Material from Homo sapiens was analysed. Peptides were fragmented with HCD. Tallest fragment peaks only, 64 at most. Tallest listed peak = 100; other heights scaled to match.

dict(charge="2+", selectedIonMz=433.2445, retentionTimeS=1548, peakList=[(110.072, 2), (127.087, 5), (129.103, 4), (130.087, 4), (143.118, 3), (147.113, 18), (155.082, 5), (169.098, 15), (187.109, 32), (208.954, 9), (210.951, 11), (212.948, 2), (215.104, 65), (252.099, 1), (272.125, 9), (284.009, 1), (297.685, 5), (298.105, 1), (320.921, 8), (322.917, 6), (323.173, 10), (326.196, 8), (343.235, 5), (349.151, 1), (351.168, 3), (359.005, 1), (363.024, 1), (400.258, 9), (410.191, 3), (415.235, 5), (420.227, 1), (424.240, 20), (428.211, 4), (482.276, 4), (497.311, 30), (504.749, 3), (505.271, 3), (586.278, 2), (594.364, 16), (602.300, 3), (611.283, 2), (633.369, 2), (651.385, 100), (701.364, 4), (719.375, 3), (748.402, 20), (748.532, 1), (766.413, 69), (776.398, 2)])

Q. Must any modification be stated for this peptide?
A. Negative.

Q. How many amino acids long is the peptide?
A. It contains 9 residues.

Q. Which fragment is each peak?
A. 147.113 -> y1 | 343.235 -> y3 | 400.258 -> y4 | 497.311 -> y5 | 594.364 -> y6 | 297.685 -> y6(2+) | 651.385 -> y7 | 326.196 -> y7(2+) | 766.413 -> y8 | 215.104 -> b2 | 272.125 -> b3 | 719.375 -> b8 | 129.103 -> y1-H2O | 130.087 -> y1-NH3 | 748.402 -> y8-H2O | 351.168 -> b4-H2O | 602.300 -> b7-H2O | 701.364 -> b8-H2O | 187.109 -> a2 | 424.240 -> parent-H2O(2+) | 127.087 -> internal GP-CO | 155.082 -> internal GP

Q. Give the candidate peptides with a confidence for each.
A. VDGPPGPVK (confidence 99%)

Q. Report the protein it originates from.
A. Rac GTPase-activating protein 1 (RACGAP1, Q9H0H5), residues 191 to 199.

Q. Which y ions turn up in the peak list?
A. y1, y3, y4, y5, y6, y7 and y8.

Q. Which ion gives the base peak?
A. Assignment for m/z 651.385: y7, i.e. the last 7 residues (GPPGPVK), charge 1+.